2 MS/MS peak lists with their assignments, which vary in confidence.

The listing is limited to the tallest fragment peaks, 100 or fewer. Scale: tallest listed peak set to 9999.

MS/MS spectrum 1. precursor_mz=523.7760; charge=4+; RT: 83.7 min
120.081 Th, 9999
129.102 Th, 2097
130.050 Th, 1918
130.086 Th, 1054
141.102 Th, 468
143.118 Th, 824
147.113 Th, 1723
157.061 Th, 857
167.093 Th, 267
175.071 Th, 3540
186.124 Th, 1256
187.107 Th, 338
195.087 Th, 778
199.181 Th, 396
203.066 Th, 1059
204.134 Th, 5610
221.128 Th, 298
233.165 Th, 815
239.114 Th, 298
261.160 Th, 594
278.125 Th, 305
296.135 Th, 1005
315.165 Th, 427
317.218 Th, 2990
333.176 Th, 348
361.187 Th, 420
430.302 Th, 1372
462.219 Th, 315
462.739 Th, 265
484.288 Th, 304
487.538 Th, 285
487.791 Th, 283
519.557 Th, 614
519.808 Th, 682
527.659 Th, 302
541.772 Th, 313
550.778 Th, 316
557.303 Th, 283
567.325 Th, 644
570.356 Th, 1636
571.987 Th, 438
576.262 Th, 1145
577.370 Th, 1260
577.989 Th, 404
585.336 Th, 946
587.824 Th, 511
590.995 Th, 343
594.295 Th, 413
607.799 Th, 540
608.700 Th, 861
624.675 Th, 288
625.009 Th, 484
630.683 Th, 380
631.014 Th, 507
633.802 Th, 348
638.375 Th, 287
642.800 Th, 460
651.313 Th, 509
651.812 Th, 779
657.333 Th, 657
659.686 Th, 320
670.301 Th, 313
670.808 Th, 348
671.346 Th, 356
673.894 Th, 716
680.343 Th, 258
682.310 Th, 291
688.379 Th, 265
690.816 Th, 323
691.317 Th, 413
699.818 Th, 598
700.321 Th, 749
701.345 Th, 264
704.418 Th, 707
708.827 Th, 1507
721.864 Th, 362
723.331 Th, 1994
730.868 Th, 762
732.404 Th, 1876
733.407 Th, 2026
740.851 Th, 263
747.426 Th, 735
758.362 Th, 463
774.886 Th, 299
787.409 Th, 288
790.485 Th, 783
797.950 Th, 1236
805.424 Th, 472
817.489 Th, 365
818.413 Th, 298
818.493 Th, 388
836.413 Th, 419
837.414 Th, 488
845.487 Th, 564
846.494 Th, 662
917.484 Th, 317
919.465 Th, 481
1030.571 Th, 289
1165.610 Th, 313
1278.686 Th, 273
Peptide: DSTGHTFATRLN(deam)NVFIIGK (prob. 75%); DSTGHTFATRLNN(deam)VFIIGK (prob. 20%)
Precursor neutral mass: 2091.075 Da
Peak labels for the leading candidate: imm(F) = 120.081, y1-18 = 129.102, y1-17 = 130.086, y1 = 147.113, int(GH-28) = 167.093, a2 = 175.071, y2-18 = 186.124, y2-17 = 187.107, int(GH) = 195.087, b2 = 203.066, y2 = 204.134, int(FI-28) = 233.165, int(HT) = 239.114, int(FI) = 261.160, int(TGH-18) = 278.125, int(TGH) = 296.135, y3 = 317.218, int(NVF) = 361.187, y4 = 430.302, y5 = 577.370, y15^3 = 577.989, b11^2 = 594.295, y17^3 = 630.683, y17^3 M+1 = 631.014, y11^2 = 638.375, b12-18^2 = 642.800, b12^2 = 651.812, y18^3 = 659.686, y12^2 = 673.894, b13-18^2 = 699.818, b13-17^2 = 700.321, b13^2 = 708.827, y13^2 = 747.426, b14^2 = 758.362, y7 = 790.485, y14^2 = 797.950

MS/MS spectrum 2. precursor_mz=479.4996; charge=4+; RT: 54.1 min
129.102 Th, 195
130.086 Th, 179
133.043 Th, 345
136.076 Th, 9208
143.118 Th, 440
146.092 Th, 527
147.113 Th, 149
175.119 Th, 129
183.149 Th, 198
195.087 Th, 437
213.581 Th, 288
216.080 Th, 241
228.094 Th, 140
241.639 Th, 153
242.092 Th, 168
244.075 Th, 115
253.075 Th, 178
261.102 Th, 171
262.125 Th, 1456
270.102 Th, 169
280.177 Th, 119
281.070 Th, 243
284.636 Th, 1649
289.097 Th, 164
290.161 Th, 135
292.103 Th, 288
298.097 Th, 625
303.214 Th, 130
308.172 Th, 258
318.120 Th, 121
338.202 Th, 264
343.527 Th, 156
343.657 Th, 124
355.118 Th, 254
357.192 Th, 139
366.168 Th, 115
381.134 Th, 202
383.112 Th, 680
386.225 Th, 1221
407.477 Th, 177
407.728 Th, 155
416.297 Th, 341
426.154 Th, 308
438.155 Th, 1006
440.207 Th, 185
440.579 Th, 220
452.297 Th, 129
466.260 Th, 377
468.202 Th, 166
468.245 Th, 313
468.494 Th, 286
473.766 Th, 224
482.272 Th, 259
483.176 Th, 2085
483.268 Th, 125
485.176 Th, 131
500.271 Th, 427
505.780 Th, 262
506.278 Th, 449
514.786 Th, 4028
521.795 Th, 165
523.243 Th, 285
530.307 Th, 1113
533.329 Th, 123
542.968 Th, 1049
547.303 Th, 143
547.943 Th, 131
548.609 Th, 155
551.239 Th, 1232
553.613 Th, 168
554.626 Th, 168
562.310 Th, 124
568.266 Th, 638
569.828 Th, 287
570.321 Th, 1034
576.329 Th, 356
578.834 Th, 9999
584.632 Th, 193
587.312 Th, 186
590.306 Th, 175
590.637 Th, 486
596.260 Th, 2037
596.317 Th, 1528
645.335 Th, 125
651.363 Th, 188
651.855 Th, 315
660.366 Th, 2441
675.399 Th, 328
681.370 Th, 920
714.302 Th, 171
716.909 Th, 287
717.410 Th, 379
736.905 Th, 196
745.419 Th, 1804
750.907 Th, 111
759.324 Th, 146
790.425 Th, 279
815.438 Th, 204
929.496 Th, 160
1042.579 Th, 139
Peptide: (cam)-AC(cam)HGIYPLRDVC(cam)IRK (prob. 80%); AC(cam)H(cam)GIYPLRDVC(cam)IRK (prob. 5%)
Precursor neutral mass: 1913.969 Da
Peak labels for the leading candidate: y1-18 = 129.102, y1-17 = 130.086, imm(C(cam)) = 133.043, imm(Y) = 136.076, y1 = 147.113, int(HG) = 195.087, b3^2 = 213.581, b4^2 = 242.092, a2 = 261.102, int(C(cam)H-28) = 270.102, b2 = 289.097, int(C(cam)H) = 298.097, y2 = 303.214, int(HGI) = 308.172, y5^2 = 338.202, int(C(cam)HG) = 355.118, y9^3 = 386.225, y13^4 = 407.477, y13^4 M+1 = 407.728, y3 = 416.297, b3 = 426.154, y10^3 = 440.579, int(C(cam)HGI) = 468.202, y7^2 = 473.766, int(PLRD) = 482.272, b4 = 483.176, y8-17^2 = 521.795, y8^2 = 530.307, y13^3 = 542.968, a5 = 568.266, y9-18^2 = 569.828, y9-17^2 = 570.321, y4 = 576.329, y9^2 = 578.834, b5 = 596.260, y14^3 = 596.317, y10-18^2 = 651.363, y10-17^2 = 651.855, y10^2 = 660.366, y5 = 675.399, y11^2 = 716.909, y11^2 M+1 = 717.410, y12-17^2 = 736.905, y12^2 = 745.419, b6 = 759.324, y6 = 790.425, y7-17 = 929.496, y8-17 = 1042.579

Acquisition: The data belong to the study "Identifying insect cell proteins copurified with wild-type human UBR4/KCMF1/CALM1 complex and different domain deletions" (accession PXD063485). The sample derives from Trichoplusia ni. Sample details: strain: High Five cells; material: purified recombinant human UBR4/KCMF1/CALM1 complex with copurified insect proteins; extract: HisTrap affinity and size-exclusion purification. Proteins were cut into peptides with trypsin. The peptide ions were fragmented by HCD; the mass spectrometer was Orbitrap Exploris 480.